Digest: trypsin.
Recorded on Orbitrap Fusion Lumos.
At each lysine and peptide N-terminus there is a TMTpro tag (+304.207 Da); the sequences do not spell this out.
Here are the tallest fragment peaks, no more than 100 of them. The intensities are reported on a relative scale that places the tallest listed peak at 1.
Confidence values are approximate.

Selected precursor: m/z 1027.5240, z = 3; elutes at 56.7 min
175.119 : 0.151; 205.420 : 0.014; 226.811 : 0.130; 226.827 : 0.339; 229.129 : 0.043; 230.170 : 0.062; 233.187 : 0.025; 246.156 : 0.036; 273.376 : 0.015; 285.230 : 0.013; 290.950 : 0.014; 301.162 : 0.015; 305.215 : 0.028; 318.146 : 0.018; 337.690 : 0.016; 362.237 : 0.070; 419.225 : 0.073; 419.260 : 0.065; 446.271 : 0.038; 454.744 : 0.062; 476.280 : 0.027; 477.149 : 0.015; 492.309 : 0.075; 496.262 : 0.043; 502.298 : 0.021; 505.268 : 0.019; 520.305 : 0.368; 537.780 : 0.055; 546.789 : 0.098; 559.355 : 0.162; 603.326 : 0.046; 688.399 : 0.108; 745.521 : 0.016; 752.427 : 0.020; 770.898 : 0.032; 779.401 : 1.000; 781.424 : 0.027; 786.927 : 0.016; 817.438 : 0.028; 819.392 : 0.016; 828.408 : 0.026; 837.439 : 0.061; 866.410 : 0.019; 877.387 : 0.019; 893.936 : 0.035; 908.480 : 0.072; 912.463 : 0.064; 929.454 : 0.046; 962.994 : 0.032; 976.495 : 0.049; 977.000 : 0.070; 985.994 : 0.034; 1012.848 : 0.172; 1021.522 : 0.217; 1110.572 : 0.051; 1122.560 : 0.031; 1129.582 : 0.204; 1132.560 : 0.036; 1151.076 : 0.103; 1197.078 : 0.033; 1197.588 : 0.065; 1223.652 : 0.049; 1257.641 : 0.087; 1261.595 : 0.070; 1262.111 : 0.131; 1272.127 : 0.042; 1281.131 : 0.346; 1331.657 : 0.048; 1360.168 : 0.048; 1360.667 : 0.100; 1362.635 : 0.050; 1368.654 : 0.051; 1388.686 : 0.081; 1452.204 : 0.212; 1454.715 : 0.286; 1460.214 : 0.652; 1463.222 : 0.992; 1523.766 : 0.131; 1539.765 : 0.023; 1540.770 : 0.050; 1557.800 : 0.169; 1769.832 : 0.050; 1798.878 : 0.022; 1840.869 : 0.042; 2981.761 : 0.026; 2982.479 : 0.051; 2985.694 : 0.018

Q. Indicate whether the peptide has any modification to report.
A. Modifications to report: none.

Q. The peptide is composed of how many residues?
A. 28 residues in total.

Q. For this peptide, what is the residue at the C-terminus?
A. Arginine, written R.

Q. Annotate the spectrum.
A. y1 +R at 175.119, y2 +A at 246.156, y4 +SI at 446.271, y5 +L at 559.355, y6 +E at 688.399, y7 +E at 817.438, y10 +PSQ at 1129.582, y11 +Q at 1257.641, y14 +GSR at 1557.800, y14^2 at 779.401, y17^2 +GGD at 893.936, y18^2 +A at 929.454, y19^2 +I at 985.994, y22^2 +ATT at 1122.560, y23^2 +G at 1151.076, y25^2 +PY at 1281.131, y26^2 +T at 1331.657, y27^2 +G at 1360.168, b1 +G at 362.237, b2 +G at 419.260, b3 +T at 520.305, b6 +PYG at 837.439, b7 +A at 908.480, b9 +TT at 1110.572, b10 +I at 1223.652, b14 at 1523.766, b17^2 +GSR at 912.463, b18^2 +Q at 976.495, b21^2 +PSQ at 1132.560, b22^2 +E at 1197.078, b23^2 +E at 1261.595, y2-NH3 at 229.129, y14-H2O at 1539.765, y14-NH3 at 1540.770, y14-NH3^2 at 770.898, y15-NH3^2 at 828.408, y17-NH3 at 1769.832, y18-NH3 at 1840.869, y19-H2O^2 at 977.000, y25-H2O^2 at 1272.127, b3-H2O at 502.298, a3 at 492.309, precursor-H2O^3 at 1021.522, internal GSR at 301.162, internal PYG at 318.146, whole tag at 305.215, b22^2 13C at 1197.588, y27^2 13C at 1360.667

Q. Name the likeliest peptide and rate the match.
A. GGTPYGATTIAGGDGSRQPSQEELSIAR
Est. probability: 99%
Other possibilities: none close

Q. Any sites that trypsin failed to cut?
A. Number missed: 1, directly after R17.